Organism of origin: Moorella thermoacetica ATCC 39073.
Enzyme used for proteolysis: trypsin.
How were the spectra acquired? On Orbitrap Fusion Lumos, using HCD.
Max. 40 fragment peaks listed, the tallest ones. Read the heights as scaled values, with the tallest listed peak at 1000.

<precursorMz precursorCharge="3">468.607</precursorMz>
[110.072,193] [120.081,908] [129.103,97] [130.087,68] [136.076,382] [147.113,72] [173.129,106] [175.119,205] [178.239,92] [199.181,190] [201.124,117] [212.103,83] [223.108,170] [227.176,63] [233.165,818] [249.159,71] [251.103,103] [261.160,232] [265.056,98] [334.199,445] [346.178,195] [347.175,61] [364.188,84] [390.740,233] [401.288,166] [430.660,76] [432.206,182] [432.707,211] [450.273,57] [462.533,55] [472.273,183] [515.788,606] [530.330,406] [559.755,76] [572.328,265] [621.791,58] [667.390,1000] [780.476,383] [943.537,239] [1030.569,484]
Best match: FLISYIHEILR
ID confidence: near certain
Could also be: -
PTMs: none
Calculated mass: 1402.7973 Da
Intensity explained: 86%
Bonds covered: 8 of 10
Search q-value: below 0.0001
Observed mass: 1402.799 Da
Ion assignments:
110.072	immonium H
120.081	immonium F
136.076	immonium Y
173.129	internal IS-CO
175.119	y1
199.181	internal LI-CO
201.124	internal IS
223.108	internal SY-CO
227.176	internal LI
233.165	a2
251.103	internal SY
261.160	b2
334.199	y5 2+
346.178	internal ISY-H2O
364.188	internal ISY
390.740	y6 2+
401.288	y3
472.273	y7 2+
515.788	y8 2+
530.330	y4
572.328	y9 2+
667.390	y5
780.476	y6
943.537	y7
1030.569	y8